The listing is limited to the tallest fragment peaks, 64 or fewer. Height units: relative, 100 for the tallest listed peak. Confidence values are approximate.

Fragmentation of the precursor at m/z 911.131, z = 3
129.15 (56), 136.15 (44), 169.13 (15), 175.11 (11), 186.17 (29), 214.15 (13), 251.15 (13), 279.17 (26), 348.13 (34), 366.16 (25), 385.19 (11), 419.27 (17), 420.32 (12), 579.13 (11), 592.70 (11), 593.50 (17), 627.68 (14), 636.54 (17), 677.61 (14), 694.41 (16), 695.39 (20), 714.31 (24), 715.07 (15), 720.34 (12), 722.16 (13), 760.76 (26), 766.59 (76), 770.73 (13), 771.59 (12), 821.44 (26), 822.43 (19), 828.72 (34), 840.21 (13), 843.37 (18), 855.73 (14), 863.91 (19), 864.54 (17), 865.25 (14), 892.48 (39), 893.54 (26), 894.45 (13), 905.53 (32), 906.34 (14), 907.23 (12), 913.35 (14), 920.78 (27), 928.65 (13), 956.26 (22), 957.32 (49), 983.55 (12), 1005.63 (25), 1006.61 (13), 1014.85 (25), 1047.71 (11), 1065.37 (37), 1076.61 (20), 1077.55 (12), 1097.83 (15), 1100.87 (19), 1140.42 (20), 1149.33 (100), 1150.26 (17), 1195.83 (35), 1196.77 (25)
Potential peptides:
1. NVKPVHQMLHSVGLDALATANDMNR [0.99]
Elemental formula: C115H191N37O36S2; Monoisotopic mass: 2730.3694 Da; Matched intensity: 34%; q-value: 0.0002; Observed mass: 2730.371 Da; Residues the ladder does not order: N1-V2, P4-V5, H6-L9, H10-S11, V12-G13, L14-D15, N21-N24
Explained peaks: 175.11 [y(1)], 720.34 [y(6)], 821.44 [y(7)], 892.48 [y(8)], 1005.63 [y(9)], 1076.61 [y(10)], 843.37 [y(16)^2], 1097.83 [y(20)^2], 1195.83 [y(22)^2], 214.15 [b(2)], 1047.71 [b(9)], 636.54 [b(11)^2], 714.31 [b(13)^2], 828.72 [b(15)^2], 863.91 [b(16)^2], 920.78 [b(17)^2], 695.39 [b(20)^3], 186.17 [a(2)], 956.26 [b(18)^2 or y(18)-H2O^2], 905.53 [precursor-H2O^3], 893.54 [y(8) 13C], 1077.55 [y(10) 13C]

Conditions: Protease used: trypsin. The spectra come from Orbitrap Fusion, and fragmentation was by HCD. Fragment masses are of low resolution, good to about 0.5 m/z.